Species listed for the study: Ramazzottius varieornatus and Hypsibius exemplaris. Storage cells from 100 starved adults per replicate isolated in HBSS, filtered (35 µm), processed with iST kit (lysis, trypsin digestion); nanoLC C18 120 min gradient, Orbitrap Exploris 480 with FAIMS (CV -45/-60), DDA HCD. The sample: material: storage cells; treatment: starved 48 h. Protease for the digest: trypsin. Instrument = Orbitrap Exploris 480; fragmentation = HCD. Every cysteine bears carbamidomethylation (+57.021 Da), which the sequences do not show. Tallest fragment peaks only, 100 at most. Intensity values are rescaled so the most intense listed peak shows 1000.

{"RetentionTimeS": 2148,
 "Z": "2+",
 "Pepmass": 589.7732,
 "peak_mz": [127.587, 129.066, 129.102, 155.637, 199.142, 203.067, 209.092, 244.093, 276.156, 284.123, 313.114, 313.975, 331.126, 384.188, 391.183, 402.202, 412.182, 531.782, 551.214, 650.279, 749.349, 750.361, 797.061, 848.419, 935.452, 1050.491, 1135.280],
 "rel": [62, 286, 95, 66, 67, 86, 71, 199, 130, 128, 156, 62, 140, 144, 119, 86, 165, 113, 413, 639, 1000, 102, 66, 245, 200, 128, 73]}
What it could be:
1. GADSVVVCDEK [confident]
Elemental formula: C47H79N13O20S; Precursor mass error: +2.8 ppm; Intensity explained: 78%; Protein match: Adenosine kinase (RvY_09442-1, A0A1D1VH95); Species: Ramazzottius varieornatus; Measured neutral mass: 1177.532 Da; Residues whose order the peaks leave open: G1-A2, E10-K11
Ions assigned: y2 +EK at 276.16 | y3 +D at 391.18 | y4 +C at 551.21 | y5 +V at 650.28 | y6 +V at 749.35 | y7 +V at 848.42 | y8 +S at 935.45 | b2 +GA at 129.07 | b3 +D at 244.09 | b4 +S at 331.13 | y1-H2O at 129.10 | b4-H2O at 313.11 | b5-H2O at 412.18 | internal-VV at 199.14 | internal-DS at 203.07